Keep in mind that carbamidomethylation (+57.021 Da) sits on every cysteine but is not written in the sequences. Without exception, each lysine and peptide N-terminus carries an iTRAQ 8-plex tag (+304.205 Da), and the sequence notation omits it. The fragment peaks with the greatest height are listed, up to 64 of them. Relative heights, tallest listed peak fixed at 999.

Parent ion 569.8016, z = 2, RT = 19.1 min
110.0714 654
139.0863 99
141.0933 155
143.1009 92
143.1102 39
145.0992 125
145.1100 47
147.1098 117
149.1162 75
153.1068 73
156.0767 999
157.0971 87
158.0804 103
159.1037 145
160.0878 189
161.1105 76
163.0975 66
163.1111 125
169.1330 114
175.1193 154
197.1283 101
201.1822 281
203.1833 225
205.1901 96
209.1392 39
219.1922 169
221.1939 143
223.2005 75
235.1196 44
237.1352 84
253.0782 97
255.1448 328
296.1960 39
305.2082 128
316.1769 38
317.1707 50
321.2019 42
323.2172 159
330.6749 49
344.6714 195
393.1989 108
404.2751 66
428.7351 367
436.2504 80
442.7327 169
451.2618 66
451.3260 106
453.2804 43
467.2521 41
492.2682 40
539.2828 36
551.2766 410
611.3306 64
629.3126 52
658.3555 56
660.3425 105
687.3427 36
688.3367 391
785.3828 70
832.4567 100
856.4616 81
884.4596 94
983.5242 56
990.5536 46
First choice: MDHPVVH
How sure: 0.95
Modified residues: only the fixed ones
Monoisotopic mass: 1137.5908 Da
Precursor error: -1.9 ppm
Matched intensity: 47%
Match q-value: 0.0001
Measured neutral mass: 1137.589 Da
Cleavage: one end was not made by the enzyme
Marked peaks:
110.0714  immonium H
156.0767  y_1
169.1330  PV-CO internal
197.1283  PV internal
235.1196  HP internal
237.1352  y_2-H2O
255.1448  y_2
296.1960  PVV internal
393.1989  b_4^2
436.2504  b_1
442.7327  b_5^2
451.2618  y_4
492.2682  b_6^2
551.2766  b_2
660.3425  a_3
688.3367  b_3
785.3828  b_4
856.4616  a_5
884.4596  b_5
983.5242  b_6

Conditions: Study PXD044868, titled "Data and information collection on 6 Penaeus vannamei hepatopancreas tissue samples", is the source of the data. This sample is of Penaeus vannamei origin. Proteolysis was carried out with trypsin. Note that the instrument was Q Exactive HF.